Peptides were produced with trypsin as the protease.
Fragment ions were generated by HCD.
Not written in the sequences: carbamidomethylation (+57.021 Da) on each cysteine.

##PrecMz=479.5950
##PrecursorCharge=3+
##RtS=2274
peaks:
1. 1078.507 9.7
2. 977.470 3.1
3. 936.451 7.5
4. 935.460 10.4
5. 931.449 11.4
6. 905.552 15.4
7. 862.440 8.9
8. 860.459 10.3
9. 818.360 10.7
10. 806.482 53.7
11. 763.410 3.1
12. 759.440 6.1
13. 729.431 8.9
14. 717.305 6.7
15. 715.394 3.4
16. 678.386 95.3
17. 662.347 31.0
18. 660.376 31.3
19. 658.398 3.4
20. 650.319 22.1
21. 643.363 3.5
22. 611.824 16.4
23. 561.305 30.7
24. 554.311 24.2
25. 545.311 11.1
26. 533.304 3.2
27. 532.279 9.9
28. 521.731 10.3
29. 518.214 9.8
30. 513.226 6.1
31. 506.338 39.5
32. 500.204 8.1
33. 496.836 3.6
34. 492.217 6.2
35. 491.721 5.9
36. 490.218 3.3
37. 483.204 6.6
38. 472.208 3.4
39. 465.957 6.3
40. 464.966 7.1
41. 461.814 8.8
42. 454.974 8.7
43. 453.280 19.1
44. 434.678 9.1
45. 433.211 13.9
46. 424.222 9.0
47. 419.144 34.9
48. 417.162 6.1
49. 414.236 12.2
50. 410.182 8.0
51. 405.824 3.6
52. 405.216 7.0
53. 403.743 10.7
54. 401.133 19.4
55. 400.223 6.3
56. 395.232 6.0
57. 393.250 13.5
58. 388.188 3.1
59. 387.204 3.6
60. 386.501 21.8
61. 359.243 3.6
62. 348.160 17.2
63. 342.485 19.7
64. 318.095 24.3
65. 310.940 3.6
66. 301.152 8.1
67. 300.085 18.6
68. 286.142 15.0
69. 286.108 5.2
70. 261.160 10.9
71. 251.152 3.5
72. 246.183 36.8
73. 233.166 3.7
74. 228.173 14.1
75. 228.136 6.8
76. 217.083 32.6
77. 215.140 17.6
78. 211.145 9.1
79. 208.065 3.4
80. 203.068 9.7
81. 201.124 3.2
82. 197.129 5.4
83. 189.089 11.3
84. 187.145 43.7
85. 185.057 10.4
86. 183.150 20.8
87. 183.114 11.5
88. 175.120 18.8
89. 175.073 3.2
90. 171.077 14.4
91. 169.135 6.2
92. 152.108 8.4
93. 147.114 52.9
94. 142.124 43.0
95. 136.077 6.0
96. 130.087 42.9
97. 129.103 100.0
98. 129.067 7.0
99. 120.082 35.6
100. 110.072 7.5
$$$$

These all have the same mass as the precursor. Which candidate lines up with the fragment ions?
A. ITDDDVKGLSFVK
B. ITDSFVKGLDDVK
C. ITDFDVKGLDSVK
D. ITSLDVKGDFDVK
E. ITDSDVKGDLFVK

It's E: ITDSDVKGDLFVK. The b and y ion matches total 8 for A, 6 for B, 6 for C, 5 for D and 15 for E.

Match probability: 0.99
Ions assigned: imm. F (120.08); y(1)-H2O+ (129.10); y(1)-NH3+ (130.09); y(1)+ (147.11); internal DS-CO (175.07); internal DS-H2O (185.06); a(2)+ (187.15); internal TD-CO (189.09); y(3)++ (197.13); internal DS (203.07); b(2)+ (215.14); internal TD (217.08); y(2)-H2O+ (228.17); internal LF-CO (233.17); y(2)+ (246.18); internal LF (261.16); internal GDL (286.14); internal DSD-H2O (300.09); internal KGD (301.15); internal DSD (318.10); y(3)+ (393.25); y(7)-NH3++ (395.23); internal DVKG (400.22); y(7)++ (403.74); internal KGDL (414.24); internal DSDV (417.16); internal TDSD (419.14); internal GDLF (433.21); y(8)++ (453.28); y(4)+ (506.34); y(10)++ (554.31); y(11)++ (611.82); y(6)-H2O+ (660.38); y(12)++ (662.35); y(6)+ (678.39); y(7)+ (806.48); y(8)+ (905.55); b(9)+ (931.45)